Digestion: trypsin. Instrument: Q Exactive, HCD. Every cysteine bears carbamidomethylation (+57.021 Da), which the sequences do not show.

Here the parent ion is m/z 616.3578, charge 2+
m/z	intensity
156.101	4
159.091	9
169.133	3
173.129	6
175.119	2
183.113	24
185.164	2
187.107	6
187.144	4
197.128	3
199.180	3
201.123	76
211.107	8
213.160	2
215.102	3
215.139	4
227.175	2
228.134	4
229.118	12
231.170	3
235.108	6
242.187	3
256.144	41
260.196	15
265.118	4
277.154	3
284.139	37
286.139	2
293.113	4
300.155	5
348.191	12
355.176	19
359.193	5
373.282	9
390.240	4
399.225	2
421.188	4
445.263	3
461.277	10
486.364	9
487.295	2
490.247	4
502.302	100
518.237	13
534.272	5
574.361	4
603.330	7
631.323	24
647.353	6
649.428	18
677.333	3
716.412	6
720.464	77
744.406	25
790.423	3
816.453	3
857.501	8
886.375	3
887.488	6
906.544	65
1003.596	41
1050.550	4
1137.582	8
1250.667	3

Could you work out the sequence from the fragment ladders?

The precursor, m/z 616.3578 with charge state 2+, has neutral mass 1230.701 Da.

From a start of water plus a proton (19.018), the y ions read from the C-terminal end:
y2 260.196: +241.178 = a mass that would fit K + L/I
y3 373.282: +113.086 = L/I
y4 486.364: +113.082 = L/I
y5 649.428: +163.064 = Y
y6 720.464: +71.036 = A
y7 906.544: +186.080 = W
y8 1003.596: +97.052 = P
End of the y ladder to MH+: 228.11 = a mass that would fit D + L/I, or E + V, or M + P

Putting the steps together: {228.11}PWAYLL{241.178}. This is not a full sequence. L stands for leucine or isoleucine, which have the same mass.

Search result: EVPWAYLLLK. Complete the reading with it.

- EV: calculated 228.111, observed 228.11
- LK: calculated 241.179, observed 241.178
Total: 1230.701 Da calculated, 1230.701 Da from the precursor.

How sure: 0.99
Peak labels: {"159.091": "imm W", "169.133": "int VP-28", "197.128": "int VP", "199.180": "int LL-28", "201.123": "a2", "211.107": "b2-18", "227.175": "int LL", "229.118": "b2", "235.108": "int AY", "242.187": "y2-18", "256.144": "int PW-28", "260.196": "y2", "277.154": "int YL", "284.139": "int PW", "348.191": "int AYL", "355.176": "int PWA", "373.282": "y3", "390.240": "int YLL", "421.188": "int WAY", "445.263": "y7-17^2", "461.277": "int AYLL", "486.364": "y4", "502.302": "y8^2", "518.237": "int PWAY", "534.272": "int WAYL", "631.323": "int PWAYL", "649.428": "y5", "720.464": "y6", "744.406": "int PWAYLL", "906.544": "y7", "1003.596": "y8"}